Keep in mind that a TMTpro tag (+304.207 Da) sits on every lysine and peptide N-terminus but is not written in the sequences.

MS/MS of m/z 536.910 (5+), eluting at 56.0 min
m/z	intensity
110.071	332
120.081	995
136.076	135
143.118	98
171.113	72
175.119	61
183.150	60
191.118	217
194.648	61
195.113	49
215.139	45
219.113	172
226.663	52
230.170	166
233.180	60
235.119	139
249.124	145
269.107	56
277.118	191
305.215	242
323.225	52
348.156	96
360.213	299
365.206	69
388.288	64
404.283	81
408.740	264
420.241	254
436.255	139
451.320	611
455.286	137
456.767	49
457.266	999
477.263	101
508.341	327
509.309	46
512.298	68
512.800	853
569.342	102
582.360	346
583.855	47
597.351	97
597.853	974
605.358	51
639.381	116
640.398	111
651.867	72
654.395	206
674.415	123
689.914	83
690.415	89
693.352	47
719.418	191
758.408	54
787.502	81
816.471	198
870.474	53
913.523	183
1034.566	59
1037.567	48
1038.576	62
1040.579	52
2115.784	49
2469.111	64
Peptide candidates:
#1 N[+0.9840]GKDLGLAFEIPPHMK [very high]
Modified residues: deamidation on N1
Monoisotopic mass: 2679.5240 Da
Share of listed intensity explained: 77%
Bond coverage: 13 of 15
Source protein: ATP-dependent RNA helicase DDX1 (DDX1, Q92499)
Protein positions: 208-223
Residues whose order the peaks leave open: F9-I11
Assigned peaks: 110.07 [H immonium], 120.08 [F immonium], 143.12 [internal LG-CO], 171.11 [internal LG], 191.12 [internal AF-CO], 195.11 [internal PP], 219.11 [internal AF], 235.12 [internal PH], 249.12 [internal FE-CO], 269.11 [internal HM], 277.12 [internal FE], 305.22 [tag ion], 348.16 [internal AFE], 360.21 [y3++], 408.74 [y4++], 420.24 [b1], 451.32 [y1], 455.29 [b3++], 457.27 [y5++], 477.26 [b2], 512.80 [b4++], 569.34 [b5++], 582.36 [y2], 597.85 [b6++], 605.36 [internal GKD], 651.87 [y8++], 654.40 [b7++], 689.91 [b8++], 690.42 [b8++ 13C], 719.42 [y3], 816.47 [y4], 913.52 [y5]

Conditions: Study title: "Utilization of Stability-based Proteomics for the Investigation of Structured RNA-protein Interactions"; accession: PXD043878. The sample is from Homo sapiens. Cleavage enzyme: trypsin. Peptides were fragmented with HCD and the spectra were recorded on Orbitrap Exploris 480.